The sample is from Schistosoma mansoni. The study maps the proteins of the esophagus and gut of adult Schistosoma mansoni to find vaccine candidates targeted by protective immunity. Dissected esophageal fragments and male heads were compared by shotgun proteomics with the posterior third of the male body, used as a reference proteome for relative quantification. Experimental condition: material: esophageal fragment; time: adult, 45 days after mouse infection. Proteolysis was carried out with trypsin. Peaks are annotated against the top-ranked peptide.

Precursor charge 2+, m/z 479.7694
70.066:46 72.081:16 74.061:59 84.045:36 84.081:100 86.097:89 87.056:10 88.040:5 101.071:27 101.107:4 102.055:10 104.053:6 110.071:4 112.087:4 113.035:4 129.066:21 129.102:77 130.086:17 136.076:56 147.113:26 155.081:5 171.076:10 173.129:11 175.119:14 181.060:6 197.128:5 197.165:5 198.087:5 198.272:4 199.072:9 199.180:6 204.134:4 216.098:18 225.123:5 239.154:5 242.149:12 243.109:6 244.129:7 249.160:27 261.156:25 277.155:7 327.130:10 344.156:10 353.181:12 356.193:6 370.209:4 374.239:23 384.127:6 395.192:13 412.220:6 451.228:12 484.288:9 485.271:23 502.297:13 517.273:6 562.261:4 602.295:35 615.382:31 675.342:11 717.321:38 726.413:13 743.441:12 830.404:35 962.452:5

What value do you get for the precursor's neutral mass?
Neutral mass = 2 × (m/z − 1.00728) = 957.524 Da.

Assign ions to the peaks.
y1+ +K = 147.113 | y2+ +N = 261.156 | y3+ +L = 374.239 | y4+ +Q = 502.297 | y5+ +L = 615.382 | y6+ +Q = 743.441 | b2+ +TN = 216.098 | b3+ +Q = 344.156 | y1-H2O+ = 129.102 | y1-NH3+ = 130.086 | y2-NH3+ = 244.129 | y4-H2O+ = 484.288 | y4-NH3+ = 485.271 | y6-NH3+ = 726.413 | b2-H2O+ = 198.087 | b2-NH3+ = 199.072 | b3-NH3+ = 327.130 | a1+ = 74.061 | internal NQL = 356.193 | internal QLQ = 370.209 | Q-NH3 immonium = 84.045 | K-NH3 immonium = 84.081 | L/I immonium = 86.097 | N immonium = 87.056 | Q immonium = 101.071 | K immonium = 101.107

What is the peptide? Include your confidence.
TNQLQLNK
Confidence: 0.99

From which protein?
Basement membrane-specific heparan sulfate proteoglycan core protein (A0A5K4F322), residues 6525 to 6532; it is shared, with other genes numbering 1.

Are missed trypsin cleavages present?
None.

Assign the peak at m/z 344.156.
The ion b3+ gives the peak at m/z 344.156; it corresponds to the first 3 residues (TNQ), charge 1+.

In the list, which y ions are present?
y1, y2, y3, y4, y5 and y6.